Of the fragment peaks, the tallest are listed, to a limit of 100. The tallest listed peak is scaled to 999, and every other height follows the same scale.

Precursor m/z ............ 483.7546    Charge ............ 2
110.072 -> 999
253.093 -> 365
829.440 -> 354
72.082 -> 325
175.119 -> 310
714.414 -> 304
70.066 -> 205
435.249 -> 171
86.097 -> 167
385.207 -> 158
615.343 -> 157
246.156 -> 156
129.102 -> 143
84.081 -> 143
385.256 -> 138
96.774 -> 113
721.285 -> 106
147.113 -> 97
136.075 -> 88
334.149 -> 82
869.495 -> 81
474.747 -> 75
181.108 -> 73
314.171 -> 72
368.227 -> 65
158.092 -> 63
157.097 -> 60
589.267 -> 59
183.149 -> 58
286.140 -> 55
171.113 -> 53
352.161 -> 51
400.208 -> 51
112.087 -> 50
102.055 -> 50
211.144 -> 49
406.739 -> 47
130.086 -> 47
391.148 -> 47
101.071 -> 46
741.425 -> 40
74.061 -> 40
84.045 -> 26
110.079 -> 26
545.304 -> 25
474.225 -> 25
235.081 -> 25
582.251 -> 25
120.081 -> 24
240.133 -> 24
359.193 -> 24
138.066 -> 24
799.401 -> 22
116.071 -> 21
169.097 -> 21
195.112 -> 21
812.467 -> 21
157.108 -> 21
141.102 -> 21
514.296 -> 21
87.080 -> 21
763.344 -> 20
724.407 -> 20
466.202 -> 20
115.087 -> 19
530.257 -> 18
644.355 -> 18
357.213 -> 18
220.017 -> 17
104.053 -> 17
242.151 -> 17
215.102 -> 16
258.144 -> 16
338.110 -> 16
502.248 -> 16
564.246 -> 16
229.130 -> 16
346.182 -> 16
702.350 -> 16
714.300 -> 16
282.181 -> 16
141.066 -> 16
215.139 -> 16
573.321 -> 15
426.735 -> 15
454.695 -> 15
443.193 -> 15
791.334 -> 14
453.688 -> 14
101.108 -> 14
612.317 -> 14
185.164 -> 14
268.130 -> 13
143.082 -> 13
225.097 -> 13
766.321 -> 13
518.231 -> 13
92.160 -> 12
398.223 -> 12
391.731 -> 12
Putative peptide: HDVTEPIR, probability 99%
PTMs: none | Formula: C41H67N13O14 | Monoisotopic mass: 965.4930 Da | Explained intensity: 59% | Bond coverage: 6 of 7 | Measured neutral mass: 965.495 Da | Stretches of unproven order: P6-I7
Peak assignments: 70.066: Imm-P, 72.082: Imm-V, 74.061: Imm-T, 84.045: Imm-E-18, 86.097: Imm-L/I, 102.055: Imm-E, 110.072: Imm-H, 112.087: Imm-R-17, 157.108: y1-18, 158.092: y1-17, 175.119: y1, 183.149: PI-28 internal, 211.144: PI internal, 215.102: DV internal, 225.097: a2, 235.081: b2-18, 253.093: b2, 334.149: b3-18, 352.161: b3, 368.227: y3-17, 385.256: y3, 474.747: prec-18(2+), 514.296: y4, 564.246: b5-18, 582.251: b5, 615.343: y5, 714.414: y6, 829.440: y7

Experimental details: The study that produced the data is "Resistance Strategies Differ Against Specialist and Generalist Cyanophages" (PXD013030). Sample conditions: organism: Synechococcus; treatment: cyanophage infection. Protease for the digest: trypsin. Precursors were fragmented using HCD; instrument: Q Exactive.